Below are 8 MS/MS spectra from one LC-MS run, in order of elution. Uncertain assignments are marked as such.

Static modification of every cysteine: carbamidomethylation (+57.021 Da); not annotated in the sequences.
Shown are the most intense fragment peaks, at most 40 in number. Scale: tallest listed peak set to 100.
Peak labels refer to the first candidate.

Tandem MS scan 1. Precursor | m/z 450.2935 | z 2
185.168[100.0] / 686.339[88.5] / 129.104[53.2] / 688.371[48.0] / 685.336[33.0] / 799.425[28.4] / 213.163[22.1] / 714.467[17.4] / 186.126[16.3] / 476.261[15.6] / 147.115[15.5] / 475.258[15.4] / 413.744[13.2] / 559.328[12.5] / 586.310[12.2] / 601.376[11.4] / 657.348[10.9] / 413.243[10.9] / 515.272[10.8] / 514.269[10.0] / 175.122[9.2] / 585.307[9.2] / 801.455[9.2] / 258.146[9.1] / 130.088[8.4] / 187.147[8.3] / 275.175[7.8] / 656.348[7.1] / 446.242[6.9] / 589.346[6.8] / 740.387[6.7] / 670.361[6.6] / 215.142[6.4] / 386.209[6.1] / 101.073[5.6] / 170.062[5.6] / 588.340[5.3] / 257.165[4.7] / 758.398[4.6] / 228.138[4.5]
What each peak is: 147.115 -> y1 +K, 601.376 -> y5, 186.126 -> b2 +GK, 413.243 -> b4 +IN, 130.088 -> y1-NH3
Possible identities:
1) GKINIQVK [90%]
Theoretical neutral mass: 898.5600 Da

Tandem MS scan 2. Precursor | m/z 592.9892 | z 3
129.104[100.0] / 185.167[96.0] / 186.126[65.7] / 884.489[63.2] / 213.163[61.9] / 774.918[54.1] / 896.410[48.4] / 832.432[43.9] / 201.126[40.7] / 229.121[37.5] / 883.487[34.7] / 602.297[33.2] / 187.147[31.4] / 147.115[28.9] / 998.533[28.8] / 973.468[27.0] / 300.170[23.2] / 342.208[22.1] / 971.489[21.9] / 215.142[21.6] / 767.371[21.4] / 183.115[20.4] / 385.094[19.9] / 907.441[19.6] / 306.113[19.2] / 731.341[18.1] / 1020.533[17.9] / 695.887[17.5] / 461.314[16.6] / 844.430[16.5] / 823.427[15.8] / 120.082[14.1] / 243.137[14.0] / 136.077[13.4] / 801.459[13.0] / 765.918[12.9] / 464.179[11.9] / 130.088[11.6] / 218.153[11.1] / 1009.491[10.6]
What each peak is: 147.115 -> y1 +K, 461.314 -> y4 +SKV, 907.441 -> y8, 1020.533 -> y9 +L, 695.887 -> y12++ +LEK, 774.918 -> y14++ +GT, 832.432 -> y15++ +D, 229.121 -> b2 +LD, 129.104 -> y1-H2O, 130.088 -> y1-NH3, 765.918 -> y14-H2O++, 823.427 -> y15-H2O++, 201.126 -> a2
Possible identities:
1) LDGTLEKLDDTDSKVK [90%]
Theoretical neutral mass: 1775.9153 Da

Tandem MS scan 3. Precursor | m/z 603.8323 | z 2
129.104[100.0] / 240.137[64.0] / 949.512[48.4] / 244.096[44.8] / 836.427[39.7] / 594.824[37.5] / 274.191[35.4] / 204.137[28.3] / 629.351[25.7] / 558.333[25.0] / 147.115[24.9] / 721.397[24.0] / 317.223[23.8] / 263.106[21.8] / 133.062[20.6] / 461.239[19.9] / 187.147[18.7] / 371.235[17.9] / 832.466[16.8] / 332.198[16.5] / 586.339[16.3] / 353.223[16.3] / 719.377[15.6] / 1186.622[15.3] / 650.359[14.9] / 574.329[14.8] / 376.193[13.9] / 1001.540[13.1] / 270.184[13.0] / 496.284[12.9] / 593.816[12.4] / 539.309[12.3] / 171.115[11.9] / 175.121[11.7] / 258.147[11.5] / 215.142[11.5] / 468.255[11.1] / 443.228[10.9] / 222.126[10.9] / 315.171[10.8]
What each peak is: 147.115 -> y1 +K, 204.137 -> y2 +G, 332.198 -> y3 +Q, 461.239 -> y4 +E, 574.329 -> y5 +I, 721.397 -> y6 +F, 836.427 -> y7 +D, 949.512 -> y8 +L, 539.309 -> y9++ +K, 258.147 -> b2 +EK, 371.235 -> b3 +L, 129.104 -> y1-H2O, 315.171 -> y3-NH3, 443.228 -> y4-H2O, 240.137 -> b2-H2O, 353.223 -> b3-H2O, 468.255 -> b4-H2O, 594.824 -> parent-H2O++, 263.106 -> DF internal, 376.193 -> LDF internal
Possible identities:
1) EKLDFIEQGK [99%]
Theoretical neutral mass: 1205.6292 Da

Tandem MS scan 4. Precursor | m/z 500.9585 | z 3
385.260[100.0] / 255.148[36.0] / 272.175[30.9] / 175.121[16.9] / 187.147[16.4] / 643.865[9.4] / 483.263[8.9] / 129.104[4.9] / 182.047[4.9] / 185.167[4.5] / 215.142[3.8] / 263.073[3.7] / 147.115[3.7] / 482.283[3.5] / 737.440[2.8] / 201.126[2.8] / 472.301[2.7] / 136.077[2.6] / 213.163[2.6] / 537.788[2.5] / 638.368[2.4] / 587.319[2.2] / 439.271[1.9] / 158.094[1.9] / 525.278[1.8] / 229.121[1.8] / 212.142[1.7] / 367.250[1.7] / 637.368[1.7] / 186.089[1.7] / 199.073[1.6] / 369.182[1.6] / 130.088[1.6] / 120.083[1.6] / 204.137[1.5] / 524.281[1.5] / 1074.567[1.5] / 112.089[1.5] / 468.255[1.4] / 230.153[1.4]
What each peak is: 147.115 -> y1 +K, 1074.567 -> y9, 537.788 -> y9++, 587.319 -> y10++ +V, 643.865 -> y11++ +L, 215.142 -> b2 +TI, 129.104 -> y1-H2O, 130.088 -> y1-NH3, 201.126 -> y2-NH3, 187.147 -> a2, 112.089 -> imm(R-NH3)
Possible identities:
1) TILVTEIRNDQAK [90%]
Theoretical neutral mass: 1499.8308 Da

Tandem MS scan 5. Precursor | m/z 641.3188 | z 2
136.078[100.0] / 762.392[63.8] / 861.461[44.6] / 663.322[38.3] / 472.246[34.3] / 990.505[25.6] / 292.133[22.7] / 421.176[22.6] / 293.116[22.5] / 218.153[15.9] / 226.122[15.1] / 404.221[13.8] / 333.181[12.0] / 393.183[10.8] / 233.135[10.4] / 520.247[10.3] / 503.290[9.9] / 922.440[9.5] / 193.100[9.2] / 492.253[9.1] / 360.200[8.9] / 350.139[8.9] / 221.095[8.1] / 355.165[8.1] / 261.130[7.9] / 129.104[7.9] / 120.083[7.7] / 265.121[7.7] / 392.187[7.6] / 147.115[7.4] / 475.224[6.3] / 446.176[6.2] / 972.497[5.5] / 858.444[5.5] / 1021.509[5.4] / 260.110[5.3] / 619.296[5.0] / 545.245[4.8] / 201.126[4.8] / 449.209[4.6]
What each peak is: 922.440 -> y8, 1021.509 -> y9 +V, 261.130 -> b2 +M(ox)L, 360.200 -> b3 +V, 233.135 -> a2
Possible identities:
1) M(ox)LVSALAEM(ox)ER [60%]

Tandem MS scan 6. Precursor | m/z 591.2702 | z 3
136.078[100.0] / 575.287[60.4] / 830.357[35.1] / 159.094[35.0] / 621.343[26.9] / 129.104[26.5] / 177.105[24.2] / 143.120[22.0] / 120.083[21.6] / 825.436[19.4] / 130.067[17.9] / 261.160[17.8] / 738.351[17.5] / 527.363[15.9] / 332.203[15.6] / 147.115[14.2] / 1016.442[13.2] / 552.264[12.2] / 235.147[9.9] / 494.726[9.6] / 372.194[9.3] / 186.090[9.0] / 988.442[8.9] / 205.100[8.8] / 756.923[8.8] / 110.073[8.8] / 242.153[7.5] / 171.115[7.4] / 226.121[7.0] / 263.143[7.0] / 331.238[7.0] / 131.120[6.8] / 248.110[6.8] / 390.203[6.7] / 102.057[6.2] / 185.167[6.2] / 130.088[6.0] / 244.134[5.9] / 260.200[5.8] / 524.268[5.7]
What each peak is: 147.115 -> y1 +K, 261.160 -> y2 +N, 390.203 -> y3 +E, 575.287 -> y5 +GQ, 738.351 -> y6 +Y, 129.104 -> y1-H2O, 130.088 -> y1-NH3, 244.134 -> y2-NH3, 372.194 -> y3-H2O, 552.264 -> b5-H2O, 830.357 -> b7-H2O, 1016.442 -> b8-H2O, 102.057 -> a1, 186.090 -> GQ internal, 110.073 -> imm(H), 120.083 -> imm(F), 136.078 -> imm(Y), 159.094 -> imm(W)
Possible identities:
1) EGVFHYDWYGQENK [90%]
Theoretical neutral mass: 1770.7638 Da

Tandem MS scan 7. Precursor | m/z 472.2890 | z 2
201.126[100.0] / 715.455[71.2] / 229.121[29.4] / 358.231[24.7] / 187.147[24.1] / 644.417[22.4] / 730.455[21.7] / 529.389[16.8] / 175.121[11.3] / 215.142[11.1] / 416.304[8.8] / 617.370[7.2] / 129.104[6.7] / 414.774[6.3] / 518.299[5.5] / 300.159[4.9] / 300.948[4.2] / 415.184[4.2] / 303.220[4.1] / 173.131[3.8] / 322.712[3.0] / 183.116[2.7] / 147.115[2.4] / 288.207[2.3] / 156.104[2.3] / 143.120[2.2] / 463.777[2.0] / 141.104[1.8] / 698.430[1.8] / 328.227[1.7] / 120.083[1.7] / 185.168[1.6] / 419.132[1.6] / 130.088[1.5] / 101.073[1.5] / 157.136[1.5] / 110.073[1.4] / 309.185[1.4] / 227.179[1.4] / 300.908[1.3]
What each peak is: 175.121 -> y1 +R, 303.220 -> y2 +K, 416.304 -> y3 +L, 529.389 -> y4 +I, 644.417 -> y5 +D, 322.712 -> y5++, 715.455 -> y6 +A, 358.231 -> y6++, 414.774 -> y7++ +I, 229.121 -> b2 +DI, 300.159 -> b3 +A, 415.184 -> b4 +D, 698.430 -> y6-NH3, 201.126 -> a2, 463.777 -> parent-NH3++, 227.179 -> IL internal
Possible identities:
1) DIADILKR [99%]
Theoretical neutral mass: 942.5498 Da
Likely also present: TILVTEIR (2+), giving 215.142 -> b2, 288.207 -> y2, 328.227 -> b3, 518.299 -> y4, 617.370 -> y5, 730.455 -> y6

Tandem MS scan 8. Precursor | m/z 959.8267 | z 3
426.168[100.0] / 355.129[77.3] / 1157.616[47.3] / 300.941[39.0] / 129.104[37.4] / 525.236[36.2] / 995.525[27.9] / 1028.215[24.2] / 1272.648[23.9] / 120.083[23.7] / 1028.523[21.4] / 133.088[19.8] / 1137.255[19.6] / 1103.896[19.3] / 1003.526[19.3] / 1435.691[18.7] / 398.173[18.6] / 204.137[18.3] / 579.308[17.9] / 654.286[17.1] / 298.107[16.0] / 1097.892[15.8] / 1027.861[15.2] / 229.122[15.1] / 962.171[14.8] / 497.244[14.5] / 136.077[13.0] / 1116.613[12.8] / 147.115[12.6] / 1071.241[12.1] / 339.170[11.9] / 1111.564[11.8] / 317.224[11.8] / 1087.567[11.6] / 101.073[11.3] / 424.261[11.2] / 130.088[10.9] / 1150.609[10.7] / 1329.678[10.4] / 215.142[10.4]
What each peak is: 147.115 -> y1 +K, 1157.616 -> y10, 579.308 -> y10++, 1272.648 -> y11 +D, 1435.691 -> y12 +Y, 1329.678 -> b12, 129.104 -> y1-H2O, 130.088 -> y1-NH3, 101.073 -> imm(Q), 120.083 -> imm(F), 136.077 -> imm(Y)
Possible identities:
1) LKEETGDSVIEQLYDPSFQVASFFK [60%]

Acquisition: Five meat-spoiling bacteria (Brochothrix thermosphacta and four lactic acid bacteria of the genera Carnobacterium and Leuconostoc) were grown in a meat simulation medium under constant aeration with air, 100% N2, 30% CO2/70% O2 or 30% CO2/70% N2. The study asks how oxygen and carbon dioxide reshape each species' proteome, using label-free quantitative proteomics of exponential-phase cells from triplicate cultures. Digestion was done with trypsin. Precursors were fragmented using HCD; instrument: Q Exactive HF-X.